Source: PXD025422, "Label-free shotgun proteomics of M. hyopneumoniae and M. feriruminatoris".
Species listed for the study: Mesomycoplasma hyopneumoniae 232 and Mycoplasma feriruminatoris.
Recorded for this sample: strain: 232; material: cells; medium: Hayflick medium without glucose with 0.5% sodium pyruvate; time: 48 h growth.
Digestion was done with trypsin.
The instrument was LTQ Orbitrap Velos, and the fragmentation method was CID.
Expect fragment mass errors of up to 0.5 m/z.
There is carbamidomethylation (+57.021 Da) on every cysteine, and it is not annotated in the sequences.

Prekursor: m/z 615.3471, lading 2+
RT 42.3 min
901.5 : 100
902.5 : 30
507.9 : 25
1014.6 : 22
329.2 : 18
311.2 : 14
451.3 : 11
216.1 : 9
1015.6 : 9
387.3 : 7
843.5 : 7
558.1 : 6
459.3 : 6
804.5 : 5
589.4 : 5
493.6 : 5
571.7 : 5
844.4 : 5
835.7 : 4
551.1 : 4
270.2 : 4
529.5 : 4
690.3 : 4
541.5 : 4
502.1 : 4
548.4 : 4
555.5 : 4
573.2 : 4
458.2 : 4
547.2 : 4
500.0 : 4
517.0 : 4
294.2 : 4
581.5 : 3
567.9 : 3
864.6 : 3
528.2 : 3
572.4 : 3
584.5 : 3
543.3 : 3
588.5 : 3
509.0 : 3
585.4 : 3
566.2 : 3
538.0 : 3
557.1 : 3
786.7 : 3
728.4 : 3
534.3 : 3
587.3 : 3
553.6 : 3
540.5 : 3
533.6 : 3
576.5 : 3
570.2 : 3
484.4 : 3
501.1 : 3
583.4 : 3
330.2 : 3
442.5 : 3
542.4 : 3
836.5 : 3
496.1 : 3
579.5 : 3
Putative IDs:
1. SKLPNTSDVIR, 99%
Modifications: none | Monoisotopic mass: 1228.6776 Da | Precursor error: +1.7 ppm | Cleavages seen: 6 of 10 | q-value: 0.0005 | From protein: ribonucleoside-diphosphate reductase (nrdF, Q601P5) | Residues: 210-220 | Taxon: Mesomycoplasma hyopneumoniae
Interpreted peaks: 216.1 b_2; 270.2 y_2-18; 311.2 b_3-18; 329.2 b_3; 387.3 y_3; 451.3 y_8^2; 507.9 y_9^2; 589.4 y_5; 728.4 b_7; 804.5 y_7; 843.5 b_8; 844.4 b_8 13C; 901.5 y_8; 902.5 y_8 13C; 1014.6 y_9; 1015.6 y_9 13C